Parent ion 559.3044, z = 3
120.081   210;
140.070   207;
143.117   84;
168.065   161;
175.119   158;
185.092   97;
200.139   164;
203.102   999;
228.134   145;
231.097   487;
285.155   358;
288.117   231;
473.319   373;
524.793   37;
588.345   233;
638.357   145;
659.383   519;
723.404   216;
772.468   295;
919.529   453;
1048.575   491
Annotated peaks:
175.119 → y1 +R
473.319 → y4 +GIK
588.345 → y5 +D
659.383 → y6 +A
772.468 → y7 +L
919.529 → y8 +F
1048.575 → y9 +E
524.793 → y9^2
638.357 → y11^2 +NI
723.404 → y13^2 +GL
231.097 → b2 +TE
288.117 → b3 +G
200.139 → y3-NH3^2
203.102 → a2
228.134 → int. LN
285.155 → int. GLN
120.081 → Imm-F
Interpretation: TEGLNIEFLADGIKR
P(correct): 50%
Alternatives: TEGLNIEFIADGIKR (prob. 50%)
Leucine and isoleucine cannot be told apart here.

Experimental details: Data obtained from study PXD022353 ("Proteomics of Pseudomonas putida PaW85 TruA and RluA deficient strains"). Species: Pseudomonas putida KT2440. The sample: strain: PaW85 (KT2440 isogenic); material: whole cells; genotype: truA deletion; medium: M9 glucose + casamino acids; time: mid-log phase. For digestion, trypsin was used. Data were collected on LTQ Orbitrap XL.